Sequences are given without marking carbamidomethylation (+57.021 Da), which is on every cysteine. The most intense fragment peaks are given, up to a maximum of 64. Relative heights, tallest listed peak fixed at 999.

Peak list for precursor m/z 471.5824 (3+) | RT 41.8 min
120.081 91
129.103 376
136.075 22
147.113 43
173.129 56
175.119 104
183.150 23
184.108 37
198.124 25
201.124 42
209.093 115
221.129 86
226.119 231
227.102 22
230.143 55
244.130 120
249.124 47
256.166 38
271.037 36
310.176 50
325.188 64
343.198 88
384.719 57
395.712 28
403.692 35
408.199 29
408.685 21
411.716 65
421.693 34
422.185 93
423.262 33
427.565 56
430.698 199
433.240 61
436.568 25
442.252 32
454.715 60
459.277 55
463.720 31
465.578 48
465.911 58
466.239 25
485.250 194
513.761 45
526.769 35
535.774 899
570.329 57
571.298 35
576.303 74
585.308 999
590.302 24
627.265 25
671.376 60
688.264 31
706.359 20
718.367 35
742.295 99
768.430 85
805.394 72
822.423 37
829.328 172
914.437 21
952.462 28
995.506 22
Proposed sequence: DKVTFSFEAGRR
Confidence: confident
Chemical formula: C62H97N19O19 | Calculated monoisotopic mass: 1411.7208 Da | Residues the ladder does not order: S6-E8, A9-R11
Labelled peaks:
585.308 → y_10^2
535.774 → y_9^2
226.119 → b_2-H2O
485.250 → y_8^2
244.130 → b_2
175.119 → y_1
120.081 → imm F
343.198 → b_3
221.129 → TF-CO internal
576.303 → y_10-H2O^2
805.394 → y_7-NH3
411.716 → y_7^2
325.188 → b_3-H2O
433.240 → y_11^3
465.911 → parent-NH3^3
173.129 → VT-CO internal
459.277 → y_4
230.143 → y_4^2
465.578 → parent-H2O^3
249.124 → TF internal
201.124 → VT internal
822.423 → y_7
571.298 → y_5-NH3
526.769 → y_9-H2O^2
718.367 → y_6-NH3
442.252 → y_4-NH3
952.462 → y_8-NH3
227.102 → b_2-NH3

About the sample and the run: The sample originates from Homo sapiens. Peptides were produced with trypsin as the protease. MS/MS fragmentation: HCD.